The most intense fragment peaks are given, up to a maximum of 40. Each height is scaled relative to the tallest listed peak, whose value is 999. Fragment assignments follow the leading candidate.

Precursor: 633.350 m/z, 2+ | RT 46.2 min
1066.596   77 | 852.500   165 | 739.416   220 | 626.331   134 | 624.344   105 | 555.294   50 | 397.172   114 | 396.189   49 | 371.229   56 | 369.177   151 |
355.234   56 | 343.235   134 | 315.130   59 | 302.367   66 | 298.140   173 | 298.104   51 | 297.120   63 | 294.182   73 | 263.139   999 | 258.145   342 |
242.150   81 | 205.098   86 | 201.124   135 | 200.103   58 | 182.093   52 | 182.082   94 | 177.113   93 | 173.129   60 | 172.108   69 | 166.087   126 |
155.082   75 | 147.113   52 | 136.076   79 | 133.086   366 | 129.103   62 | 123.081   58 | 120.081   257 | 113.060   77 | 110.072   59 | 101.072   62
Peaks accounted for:
  101.072 a(1)
  120.081 imm(F)
  129.103 y(1)-H2O
  147.113 y(1)
  172.108 a(2)
  182.093 b(2)-H2O
  200.103 b(2)
  294.182 y(2)
  297.120 b(3)-H2O
  298.104 b(3)-NH3
  315.130 b(3)
  396.189 b(4)-H2O
  397.172 b(4)-NH3
  555.294 y(4)
  624.344 precursor-H2O 2+
  626.331 y(5)
  739.416 y(6)
  852.500 y(7)
  1066.596 y(9)
Peptide candidates: {"QADVIIANFFK": "near certain"}
Chemical formula: C60H92N14O16
Calculated mass: 1264.6816 Da
Intensity explained: 34%
Bond coverage: 8 of 10
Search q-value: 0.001
Order not fixed by the main ion series: Q1-A2, N8-F9

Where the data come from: Taxonomy: Legionella pneumophila. The enzyme used for digestion was trypsin. Spectra were acquired by HCD fragmentation; the instrument was Q Exactive.